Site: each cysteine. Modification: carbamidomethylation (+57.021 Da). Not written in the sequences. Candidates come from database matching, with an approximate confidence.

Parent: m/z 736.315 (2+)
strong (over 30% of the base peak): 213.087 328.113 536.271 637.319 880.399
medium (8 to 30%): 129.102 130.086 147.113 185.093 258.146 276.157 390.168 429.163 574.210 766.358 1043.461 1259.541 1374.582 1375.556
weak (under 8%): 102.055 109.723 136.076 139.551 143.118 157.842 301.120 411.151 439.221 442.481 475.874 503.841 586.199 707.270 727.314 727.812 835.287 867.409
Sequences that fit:
  PDDTYNETPYEK (confidence 0.99)
Modified residues: none | Molecular formula: C64H90N14O26 | Bond coverage: 11 of 11 | Species: Homo sapiens | Order not fixed by the main ion series: none
Annotated peaks: 102.06 = imm E; 129.10 = y(1)-H2O; 130.09 = y(1)-NH3; 136.08 = imm Y; 147.11 = y(1); 185.09 = a(2); 213.09 = b(2); 258.15 = y(2)-H2O; 276.16 = y(2); 328.11 = b(3); 390.17 = internal-PYE; 411.15 = b(4)-H2O; 429.16 = b(4); 439.22 = y(3); 536.27 = y(4); 574.21 = b(5)-H2O; 637.32 = y(5); 727.31 = precursor-H2O^2+; 727.81 = precursor-NH3^2+; 766.36 = y(6); 880.40 = y(7); 1043.46 = y(8); 1259.54 = y(10); 1374.58 = y(11)

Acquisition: The origin of the sample is Homo sapiens. Conditions of this sample: method: Q Exactive, LC-MS/MS. Tandem mass spectra were obtained by HCD.